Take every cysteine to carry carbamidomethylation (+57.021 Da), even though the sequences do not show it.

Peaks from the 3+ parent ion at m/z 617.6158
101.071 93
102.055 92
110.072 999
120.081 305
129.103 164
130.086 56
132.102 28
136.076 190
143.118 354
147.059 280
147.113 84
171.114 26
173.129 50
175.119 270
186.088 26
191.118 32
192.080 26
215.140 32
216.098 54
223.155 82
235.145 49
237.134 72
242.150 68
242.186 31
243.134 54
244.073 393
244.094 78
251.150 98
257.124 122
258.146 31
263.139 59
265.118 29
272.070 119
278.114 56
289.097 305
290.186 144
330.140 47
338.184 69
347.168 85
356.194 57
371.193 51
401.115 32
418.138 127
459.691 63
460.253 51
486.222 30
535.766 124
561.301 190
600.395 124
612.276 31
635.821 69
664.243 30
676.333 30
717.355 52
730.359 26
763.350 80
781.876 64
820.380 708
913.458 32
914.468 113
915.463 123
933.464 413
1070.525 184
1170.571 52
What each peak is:
m/z 175.119: y1
m/z 347.168: y3
m/z 460.253: y4
m/z 561.301: y5
m/z 676.333: y6
m/z 763.350: y7
m/z 820.380: y8
m/z 933.464: y9
m/z 1070.525: y10
m/z 535.766: y10++
m/z 635.821: y12++
m/z 717.355: y13++
m/z 781.876: y14++
m/z 289.097: b2
m/z 418.138: b3
m/z 459.691: b7++
m/z 330.140: y3-NH3
m/z 915.463: y9-H2O
m/z 272.070: b2-NH3
m/z 401.115: b3-NH3
m/z 664.243: b5-H2O
m/z 147.059: a1
m/z 143.118: int. LG-CO
m/z 171.114: int. LG
m/z 215.140: int. TL
m/z 216.098: int. NE-CO
m/z 223.155: int. HL-CO
m/z 237.134: int. VH
m/z 244.094: int. NE
m/z 251.150: int. HL
m/z 258.146: int. LGS
m/z 265.118: int. YT
m/z 338.184: int. TVH
m/z 102.055: imm(E)
m/z 110.072: imm(H)
m/z 136.076: imm(Y)
Putative IDs:
* [Carbamyl]-MNEYTVHLGSDTLGDR 0.75
* anything else 0.25
Neutral mass: 1849.826 Da

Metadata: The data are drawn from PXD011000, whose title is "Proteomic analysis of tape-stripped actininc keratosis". Sample origin: Homo sapiens. Conditions of this sample: material: skin stratum corneum (tape strip); clinical group: normal skin. Protease: trypsin. These are HCD spectra acquired on Q Exactive.